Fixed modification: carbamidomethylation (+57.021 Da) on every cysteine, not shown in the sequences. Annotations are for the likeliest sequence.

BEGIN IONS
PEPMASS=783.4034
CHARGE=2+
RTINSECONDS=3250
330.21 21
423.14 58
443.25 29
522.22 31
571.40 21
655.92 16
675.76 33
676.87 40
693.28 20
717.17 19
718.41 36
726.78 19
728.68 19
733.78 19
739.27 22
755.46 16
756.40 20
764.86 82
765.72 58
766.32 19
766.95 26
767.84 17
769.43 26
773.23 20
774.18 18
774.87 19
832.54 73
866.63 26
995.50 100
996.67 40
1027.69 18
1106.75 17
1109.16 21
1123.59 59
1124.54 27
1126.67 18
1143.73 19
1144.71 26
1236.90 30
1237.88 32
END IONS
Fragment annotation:
y3 +FEK: 423.14
y4 +V: 522.22
y6 +PV: 718.41
y7 +N: 832.54
y8 +Y: 995.50
y9 +Q: 1123.59
y10 +L: 1236.90
y11^2+ +N: 675.76
b3 +TNN: 330.21
b4 +L: 443.25
b5 +Q: 571.40
b10: 1143.73
b10-NH3: 1126.67
y8 M+1: 996.67
y9 M+1: 1124.54
Peptide call: TNNLQYNPVVFEK
Confidence in the match: high, 99%
Runners-up: none found
Modified residues: none
Chemical formula: C71H108N18O22
Calculated mass: 1564.7886 Da
Precursor mass error: +2.4 ppm
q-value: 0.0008
Neutral mass: 1564.792 Da
Residues whose order the peaks leave open: T1-N2, P8-V9, F11-K13

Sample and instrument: Protease for the digest: trypsin. The mass spectrometer was LTQ Orbitrap Elite. Fragment m/z values are accurate only to about 0.5.